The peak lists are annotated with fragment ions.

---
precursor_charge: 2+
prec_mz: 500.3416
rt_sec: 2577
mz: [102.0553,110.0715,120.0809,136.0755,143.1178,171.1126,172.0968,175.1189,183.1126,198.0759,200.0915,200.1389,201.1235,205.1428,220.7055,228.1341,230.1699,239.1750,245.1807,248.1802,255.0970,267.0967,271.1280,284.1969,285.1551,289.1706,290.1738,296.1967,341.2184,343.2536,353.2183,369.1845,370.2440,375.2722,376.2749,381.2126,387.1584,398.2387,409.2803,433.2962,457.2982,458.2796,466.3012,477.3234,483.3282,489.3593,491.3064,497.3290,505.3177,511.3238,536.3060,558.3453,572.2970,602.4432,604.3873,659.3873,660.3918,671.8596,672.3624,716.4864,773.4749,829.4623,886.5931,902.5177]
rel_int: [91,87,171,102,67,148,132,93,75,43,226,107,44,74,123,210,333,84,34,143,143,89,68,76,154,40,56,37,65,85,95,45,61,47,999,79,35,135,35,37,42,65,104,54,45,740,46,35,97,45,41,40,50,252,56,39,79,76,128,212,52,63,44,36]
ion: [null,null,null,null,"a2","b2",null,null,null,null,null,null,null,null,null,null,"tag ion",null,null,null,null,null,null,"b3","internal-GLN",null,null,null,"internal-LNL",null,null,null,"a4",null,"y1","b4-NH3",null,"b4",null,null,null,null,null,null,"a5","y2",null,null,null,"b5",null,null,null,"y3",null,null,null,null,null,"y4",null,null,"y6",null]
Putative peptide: IGLNLIK(tmt)
Est. probability: 0.99
Mods: a TMT 6/10/11-plex tag on K7; Elemental formula: C44[13C]4H87N10[15N]O11; Monoisotopic mass: 998.6691 Da; Explained intensity: 48%; From protein: DNA-binding protein (DQK91_06515, A0A6P1ZJR2); Position in protein: 132-138

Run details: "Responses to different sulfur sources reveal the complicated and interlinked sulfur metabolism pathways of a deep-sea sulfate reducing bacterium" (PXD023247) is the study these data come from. The sample analysed here came from Oceanidesulfovibrio marinus. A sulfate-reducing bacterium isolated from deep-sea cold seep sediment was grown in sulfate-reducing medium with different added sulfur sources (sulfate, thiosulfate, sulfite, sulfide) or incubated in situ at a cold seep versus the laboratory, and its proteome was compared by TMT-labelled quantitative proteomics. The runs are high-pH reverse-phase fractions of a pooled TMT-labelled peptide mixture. Recorded for this sample: run type: fraction series; strain: CS1; material: cells. The peptides come from proteins digested with trypsin. Acquired on Q Exactive Plus with HCD.